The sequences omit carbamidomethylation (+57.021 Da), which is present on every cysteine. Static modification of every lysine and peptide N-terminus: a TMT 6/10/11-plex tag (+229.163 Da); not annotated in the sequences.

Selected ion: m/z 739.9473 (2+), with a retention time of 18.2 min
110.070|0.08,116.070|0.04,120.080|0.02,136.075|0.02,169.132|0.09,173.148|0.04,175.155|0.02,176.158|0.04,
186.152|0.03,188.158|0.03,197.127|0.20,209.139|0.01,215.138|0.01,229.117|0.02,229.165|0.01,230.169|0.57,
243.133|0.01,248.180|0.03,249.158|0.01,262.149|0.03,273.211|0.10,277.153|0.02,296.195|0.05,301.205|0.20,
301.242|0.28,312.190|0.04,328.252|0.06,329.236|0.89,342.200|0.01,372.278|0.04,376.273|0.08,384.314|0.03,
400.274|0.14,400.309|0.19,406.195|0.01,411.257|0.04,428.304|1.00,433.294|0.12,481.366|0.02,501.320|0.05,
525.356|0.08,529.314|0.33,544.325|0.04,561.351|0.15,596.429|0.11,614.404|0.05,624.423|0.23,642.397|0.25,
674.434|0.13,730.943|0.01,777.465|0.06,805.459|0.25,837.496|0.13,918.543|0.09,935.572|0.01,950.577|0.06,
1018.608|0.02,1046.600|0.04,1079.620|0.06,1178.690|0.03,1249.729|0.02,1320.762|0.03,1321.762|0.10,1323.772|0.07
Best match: AVELYIQGK (about even) or AVEIYIQGK (about even)
These differ only by I and L, which have the same mass.
Peak assignments (best match):
m/z 136.075: imm. Y
m/z 230.169: whole tag
m/z 273.211: a1
m/z 301.205: b1
m/z 342.200: int VEL
m/z 372.278: a2
m/z 376.273: y1
m/z 400.274: b2
m/z 406.195: int ELY
m/z 433.294: y2
m/z 501.320: a3
m/z 529.314: b3
m/z 544.325: y3-NH3
m/z 561.351: y3
m/z 614.404: a4
m/z 642.397: b4
m/z 674.434: y4
m/z 730.943: precursor-H2O²⁺
m/z 777.465: a5
m/z 805.459: b5
m/z 837.496: y5
m/z 918.543: b6
m/z 950.577: y6
m/z 1018.608: a7
m/z 1046.600: b7
m/z 1079.620: y7
m/z 1178.690: y8

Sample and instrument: They suggest casein labelled with tandem mass tags (TMT) and measured in four runs, possibly as a method or standard test. Digestion enzyme: trypsin. Fragmented using HCD.